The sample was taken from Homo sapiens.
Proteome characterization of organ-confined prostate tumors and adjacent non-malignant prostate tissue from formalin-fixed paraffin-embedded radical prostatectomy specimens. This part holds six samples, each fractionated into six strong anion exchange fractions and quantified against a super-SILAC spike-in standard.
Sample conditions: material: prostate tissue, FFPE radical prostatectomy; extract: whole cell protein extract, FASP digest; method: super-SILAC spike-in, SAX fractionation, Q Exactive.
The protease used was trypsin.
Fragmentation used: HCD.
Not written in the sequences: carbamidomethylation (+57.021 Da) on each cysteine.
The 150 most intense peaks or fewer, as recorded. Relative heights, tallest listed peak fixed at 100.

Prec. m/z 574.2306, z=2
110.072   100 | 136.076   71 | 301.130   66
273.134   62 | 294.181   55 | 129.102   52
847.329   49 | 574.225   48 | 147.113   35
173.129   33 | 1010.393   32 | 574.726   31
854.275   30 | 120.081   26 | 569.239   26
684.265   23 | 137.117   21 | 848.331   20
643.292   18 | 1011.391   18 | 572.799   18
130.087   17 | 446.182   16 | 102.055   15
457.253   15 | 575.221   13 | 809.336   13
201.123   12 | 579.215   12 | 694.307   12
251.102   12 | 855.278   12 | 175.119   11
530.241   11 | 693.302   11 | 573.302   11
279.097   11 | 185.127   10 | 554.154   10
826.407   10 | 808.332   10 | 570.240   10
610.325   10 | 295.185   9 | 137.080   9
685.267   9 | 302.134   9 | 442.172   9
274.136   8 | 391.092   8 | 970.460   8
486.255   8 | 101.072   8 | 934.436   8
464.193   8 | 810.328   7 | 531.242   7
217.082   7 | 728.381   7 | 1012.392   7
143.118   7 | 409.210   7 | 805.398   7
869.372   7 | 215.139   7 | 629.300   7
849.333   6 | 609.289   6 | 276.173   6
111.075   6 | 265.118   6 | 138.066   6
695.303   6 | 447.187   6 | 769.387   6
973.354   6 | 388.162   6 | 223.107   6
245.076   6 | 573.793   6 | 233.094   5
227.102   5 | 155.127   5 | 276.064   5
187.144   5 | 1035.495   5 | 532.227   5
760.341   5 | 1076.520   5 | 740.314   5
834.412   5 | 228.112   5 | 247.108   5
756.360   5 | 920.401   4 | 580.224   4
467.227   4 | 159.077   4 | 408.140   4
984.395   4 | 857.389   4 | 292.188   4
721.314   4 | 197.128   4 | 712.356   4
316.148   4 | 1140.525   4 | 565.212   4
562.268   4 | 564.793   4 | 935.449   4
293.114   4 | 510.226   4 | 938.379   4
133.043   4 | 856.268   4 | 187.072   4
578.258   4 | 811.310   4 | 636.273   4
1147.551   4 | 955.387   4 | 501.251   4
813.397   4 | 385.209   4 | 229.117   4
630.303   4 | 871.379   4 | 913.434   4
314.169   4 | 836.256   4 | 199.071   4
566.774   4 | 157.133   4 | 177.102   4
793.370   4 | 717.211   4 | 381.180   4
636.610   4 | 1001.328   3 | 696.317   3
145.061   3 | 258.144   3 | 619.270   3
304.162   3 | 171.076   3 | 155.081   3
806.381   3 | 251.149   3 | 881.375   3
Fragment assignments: 147.11 = y1 +K | 294.18 = y2 +F | 409.21 = y3 +D | 569.24 = y4 +C | 684.27 = y5 +N[+0.9840] | 847.33 = y6 +Y | 1010.39 = y7 +Y | 301.13 = b2 +HY | 464.19 = b3 +Y | 579.22 = b4 +N[+0.9840] | 854.28 = b6 +CD | 129.10 = y1-H2O | 130.09 = y1-NH3 | 276.17 = y2-H2O | 446.18 = b3-H2O | 273.13 = a2 | 251.10 = int(YN[+0.9840]-CO) | 276.06 = int(N[+0.9840]C) | 279.10 = int(YN[+0.9840]) | 391.09 = int(N[+0.9840]CD) | 554.15 = int(YN[+0.9840]CD) | 110.07 = immonium H | 120.08 = immonium F | 133.04 = immonium C(cam) | 136.08 = immonium Y | 111.08 = immonium H M+1 | 137.08 = immonium Y M+1 | 274.14 = a2 M+1 | 295.19 = y2 M+1 | 302.13 = b2 M+1 | 447.19 = b3-H2O M+1 | 570.24 = y4 M+1 | 580.22 = b4 M+1 | 685.27 = y5 M+1 | 848.33 = y6 M+1 | 849.33 = y6 M+2 | 855.28 = b6 M+1 | 1011.39 = y7 M+1 | 1012.39 = y7 M+2
Possible identities:
1. HYYN[+0.9840]CDFK 0.99
PTMs: deamidation on N4; Error: +2.3 ppm; Protein: Cell division cycle protein 16 homolog (CDC16, Q13042); Organism: Homo sapiens; Neutral mass: 1146.447 Da; Residues whose order the peaks leave open: none